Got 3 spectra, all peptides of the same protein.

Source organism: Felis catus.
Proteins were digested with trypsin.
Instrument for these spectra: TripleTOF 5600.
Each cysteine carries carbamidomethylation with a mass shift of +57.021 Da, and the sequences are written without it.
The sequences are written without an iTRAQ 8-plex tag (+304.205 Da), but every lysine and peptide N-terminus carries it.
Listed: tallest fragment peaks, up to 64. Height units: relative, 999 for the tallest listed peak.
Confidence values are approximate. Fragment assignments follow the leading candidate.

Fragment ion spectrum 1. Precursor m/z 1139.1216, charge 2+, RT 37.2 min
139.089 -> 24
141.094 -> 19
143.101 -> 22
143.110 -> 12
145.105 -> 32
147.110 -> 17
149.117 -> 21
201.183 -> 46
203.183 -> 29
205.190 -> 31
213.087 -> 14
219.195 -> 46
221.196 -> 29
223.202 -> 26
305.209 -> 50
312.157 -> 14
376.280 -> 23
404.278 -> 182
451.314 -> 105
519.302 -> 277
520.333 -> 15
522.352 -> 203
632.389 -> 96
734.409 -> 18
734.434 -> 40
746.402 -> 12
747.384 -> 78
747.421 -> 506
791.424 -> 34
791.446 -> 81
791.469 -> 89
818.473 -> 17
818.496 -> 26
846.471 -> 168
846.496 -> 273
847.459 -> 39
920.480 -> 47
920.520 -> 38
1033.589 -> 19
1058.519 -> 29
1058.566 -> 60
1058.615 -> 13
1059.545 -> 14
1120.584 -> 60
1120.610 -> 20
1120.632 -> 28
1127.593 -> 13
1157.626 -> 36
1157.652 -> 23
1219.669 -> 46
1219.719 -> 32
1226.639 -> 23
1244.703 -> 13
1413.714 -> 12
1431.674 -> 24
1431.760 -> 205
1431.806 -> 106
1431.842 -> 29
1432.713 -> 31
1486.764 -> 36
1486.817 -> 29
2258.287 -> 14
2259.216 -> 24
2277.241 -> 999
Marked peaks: int(PD) = 213.09, cleaved tag = 305.21, a1 = 376.28, b1 = 404.28, y1 = 451.31, b2 = 519.30, y2 = 522.35, b3 = 632.39, y4 = 734.43, b4 = 747.42, y5 = 791.45, b5 = 846.50, y7 = 1033.59, b7 = 1058.57, y8 = 1120.61, b8 = 1157.63, y9 = 1219.67, b9-H2O = 1226.64, y11 = 1431.76, b11 = 1486.82, parent = 2277.24
Peptide matches:
- VDIDVPDVSIEGPDAK (confidence 0.99)

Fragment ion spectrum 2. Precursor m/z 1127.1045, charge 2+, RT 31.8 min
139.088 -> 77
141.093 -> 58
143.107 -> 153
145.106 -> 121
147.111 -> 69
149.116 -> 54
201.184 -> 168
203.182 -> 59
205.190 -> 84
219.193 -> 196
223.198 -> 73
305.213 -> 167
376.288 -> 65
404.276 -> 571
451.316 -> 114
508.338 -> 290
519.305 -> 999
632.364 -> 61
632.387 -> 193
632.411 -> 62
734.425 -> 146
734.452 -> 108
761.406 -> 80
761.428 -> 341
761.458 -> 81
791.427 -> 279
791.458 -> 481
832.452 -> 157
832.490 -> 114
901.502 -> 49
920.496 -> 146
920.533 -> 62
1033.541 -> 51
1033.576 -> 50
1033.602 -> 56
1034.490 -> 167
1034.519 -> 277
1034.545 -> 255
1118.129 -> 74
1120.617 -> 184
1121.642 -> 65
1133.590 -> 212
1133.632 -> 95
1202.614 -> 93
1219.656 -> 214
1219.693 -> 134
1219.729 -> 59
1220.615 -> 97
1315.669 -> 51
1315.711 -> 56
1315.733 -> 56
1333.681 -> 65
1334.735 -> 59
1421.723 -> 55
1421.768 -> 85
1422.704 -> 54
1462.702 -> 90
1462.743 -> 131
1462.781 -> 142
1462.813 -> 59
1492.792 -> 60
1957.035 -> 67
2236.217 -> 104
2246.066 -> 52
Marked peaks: cleaved tag = 305.21, a1 = 376.29, b1 = 404.28, y1 = 451.32, y2 = 508.34, b2 = 519.31, b3 = 632.39, y4 = 734.43, b4 = 761.43, y5 = 791.46, b5 = 832.45, b6-H2O = 901.50, y6 = 920.50, y7 = 1033.58, b7 = 1034.52, y8 = 1120.62, b8 = 1133.59, b9-H2O = 1202.61, y9 = 1219.69, b9 = 1220.62, b10-H2O = 1315.71, b10 = 1333.68, y10 = 1334.74, y11 = 1421.72, b11 = 1462.74, y12 = 1492.79
Peptide matches:
- VDIEASDVSLEGPEGK (confidence 0.99)

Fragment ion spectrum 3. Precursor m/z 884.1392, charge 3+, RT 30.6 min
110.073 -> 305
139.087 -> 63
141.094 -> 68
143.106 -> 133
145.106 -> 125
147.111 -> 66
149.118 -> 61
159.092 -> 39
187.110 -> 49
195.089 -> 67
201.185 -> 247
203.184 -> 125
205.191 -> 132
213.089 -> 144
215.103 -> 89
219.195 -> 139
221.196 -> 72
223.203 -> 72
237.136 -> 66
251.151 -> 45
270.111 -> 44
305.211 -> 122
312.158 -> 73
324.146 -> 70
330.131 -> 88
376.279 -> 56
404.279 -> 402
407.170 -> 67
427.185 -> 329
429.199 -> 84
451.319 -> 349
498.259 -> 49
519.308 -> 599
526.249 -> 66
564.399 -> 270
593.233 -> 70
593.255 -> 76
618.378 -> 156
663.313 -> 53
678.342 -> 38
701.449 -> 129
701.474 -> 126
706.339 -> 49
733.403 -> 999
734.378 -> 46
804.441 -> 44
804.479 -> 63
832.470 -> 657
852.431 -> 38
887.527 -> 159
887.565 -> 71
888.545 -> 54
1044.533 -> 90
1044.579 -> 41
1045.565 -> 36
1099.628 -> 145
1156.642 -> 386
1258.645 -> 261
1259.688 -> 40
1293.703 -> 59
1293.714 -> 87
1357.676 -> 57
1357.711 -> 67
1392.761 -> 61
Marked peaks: imm. H = 110.07, imm. W = 159.09, int(HG) = 195.09, int(PD) = 213.09, int(DV) = 215.10, int(VH) = 237.14, int(HL) = 251.15, cleaved tag = 305.21, int(WH) = 324.15, int(DVD) = 330.13, b1 = 404.28, int(HGPD) = 407.17, int(DVPD) = 427.19, int(DVDV) = 429.20, y1 = 451.32, b2 = 519.31, int(PDVDV) = 526.25, y2 = 564.40, b3 = 618.38, int(PDVDVH) = 663.31, y3 = 701.45, b4 = 733.40, a5 = 804.48, b5 = 832.47, y12-H2O^2 = 852.43, y4 = 887.53, b7 = 1044.53, y6 = 1099.63, y7 = 1156.64, b9 = 1258.65, y8 = 1293.70, b10 = 1357.71, y9 = 1392.76
Peptide matches:
- VDVDVPDVDVHGPDWHLK (confidence 0.99)

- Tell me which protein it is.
  AHNAK nucleoprotein (AHNAK, A0ABI8ARF9).